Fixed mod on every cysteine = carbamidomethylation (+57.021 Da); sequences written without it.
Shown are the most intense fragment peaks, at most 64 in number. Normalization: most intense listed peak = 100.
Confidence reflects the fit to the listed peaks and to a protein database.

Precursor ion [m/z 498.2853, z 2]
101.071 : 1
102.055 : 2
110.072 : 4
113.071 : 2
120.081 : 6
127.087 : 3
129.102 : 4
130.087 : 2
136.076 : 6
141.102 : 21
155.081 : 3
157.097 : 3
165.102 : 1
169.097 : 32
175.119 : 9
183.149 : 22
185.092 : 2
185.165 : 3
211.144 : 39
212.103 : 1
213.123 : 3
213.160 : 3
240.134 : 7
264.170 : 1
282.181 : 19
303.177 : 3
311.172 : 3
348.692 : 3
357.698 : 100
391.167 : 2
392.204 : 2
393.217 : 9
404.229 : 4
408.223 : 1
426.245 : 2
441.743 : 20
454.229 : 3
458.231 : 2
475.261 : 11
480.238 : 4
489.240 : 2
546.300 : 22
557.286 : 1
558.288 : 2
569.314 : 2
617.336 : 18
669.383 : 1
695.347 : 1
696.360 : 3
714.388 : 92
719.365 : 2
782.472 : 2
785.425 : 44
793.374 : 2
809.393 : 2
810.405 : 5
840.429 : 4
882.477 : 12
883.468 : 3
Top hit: LPAPAAATGAR - 0.99
Mods: none
Chemical formula: C43H74N14O13
Error: +0.1 ppm
Explained intensity: 84%
Bond coverage: 9 of 10
Source protein: Acetyl-coA carboxylase (BN1205_071180, V4YZX5)
Organism: Toxoplasma gondii
Order not shown by the fragments: G9-A10
What each peak is: 357.698 (y8^2+), 714.388 (y8), 785.425 (y9), 211.144 (b2), 169.097 (int(PA)), 183.149 (a2), 546.300 (y6), 141.102 (int(PA-CO)), 441.743 (y10^2+), 282.181 (b3), 617.336 (y7), 882.477 (y10), 475.261 (y5), 393.217 (y9^2+), 175.119 (y1), 240.134 (int(APA)), 404.229 (y4), 311.172 (int(APAA)), 303.177 (y3), 348.692 (y8-H2O^2+), 458.231 (y5-NH3), 264.170 (b3-H2O), 408.223 (int(PAPAA))

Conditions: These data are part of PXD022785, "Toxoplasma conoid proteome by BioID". The specimen is from Toxoplasma gondii RH. The study sought to identify conoid-associated proteins in Toxoplasma gondii tachyzoites by proximity biotinylation (BioID). Three apical bait proteins (SAS6L, RNG2, MORN3) were fused to the biotin ligase BirA*, and streptavidin-enriched proteins were compared with those from the untagged parental line by label-free spectral counting. Peptides were generated by digestion with trypsin. The data come from Q Exactive.